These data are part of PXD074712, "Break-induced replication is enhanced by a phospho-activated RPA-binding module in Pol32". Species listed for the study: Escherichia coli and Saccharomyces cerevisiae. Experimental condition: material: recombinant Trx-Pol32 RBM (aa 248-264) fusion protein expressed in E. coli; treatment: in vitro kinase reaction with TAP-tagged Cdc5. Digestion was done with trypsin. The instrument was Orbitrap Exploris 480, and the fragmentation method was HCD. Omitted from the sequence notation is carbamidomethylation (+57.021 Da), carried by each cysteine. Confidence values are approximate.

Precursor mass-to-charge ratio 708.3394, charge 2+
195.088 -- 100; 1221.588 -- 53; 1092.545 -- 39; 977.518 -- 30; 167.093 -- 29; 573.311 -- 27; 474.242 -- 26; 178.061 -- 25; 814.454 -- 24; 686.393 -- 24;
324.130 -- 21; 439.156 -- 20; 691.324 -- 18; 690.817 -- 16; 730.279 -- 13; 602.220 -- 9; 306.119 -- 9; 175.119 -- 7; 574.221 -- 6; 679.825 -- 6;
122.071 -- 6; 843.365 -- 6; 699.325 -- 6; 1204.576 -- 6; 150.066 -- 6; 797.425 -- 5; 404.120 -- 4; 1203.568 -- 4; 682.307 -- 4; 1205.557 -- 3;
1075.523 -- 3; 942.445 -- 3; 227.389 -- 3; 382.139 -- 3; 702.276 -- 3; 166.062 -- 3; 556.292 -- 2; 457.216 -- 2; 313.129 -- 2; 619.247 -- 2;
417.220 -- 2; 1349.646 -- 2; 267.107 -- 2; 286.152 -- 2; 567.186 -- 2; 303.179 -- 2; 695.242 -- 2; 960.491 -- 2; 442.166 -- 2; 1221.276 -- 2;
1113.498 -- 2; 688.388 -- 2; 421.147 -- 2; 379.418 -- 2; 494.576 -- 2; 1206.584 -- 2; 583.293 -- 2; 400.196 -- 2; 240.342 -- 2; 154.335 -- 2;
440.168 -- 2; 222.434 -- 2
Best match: GHEDYQIVGNQR (99%)
Modified residues: none
Formula: C59H90N20O21
Calculated mass: 1414.6589 Da
Mass error: +3.7 ppm
Bonds covered: 11 of 11
Organism: Escherichia coli
Precursor neutral mass: 1414.664 Da
Fragment ions: a2 167.09; y1 175.12; b2 195.09; int HE 267.11; y2-NH3 286.15; y2 303.18; b3-H2O 306.12; b3 324.13; int HED 382.14; y3-NH3 400.20; y3 417.22; b4-H2O 421.15; b4 439.16; y4-NH3 457.22; y4 474.24; y5 573.31; b5 602.22; y11^2+ 679.83; y6 686.39; precursor-H2O^2+ 699.33; b6 730.28; y7-NH3 797.43; y7 814.45; b7 843.37; y8-NH3 960.49; y8 977.52; y9-NH3 1075.52; y9 1092.55; b10 1113.50; y10-H2O 1203.57; y10-H2O isotope 1204.58; y10 1221.59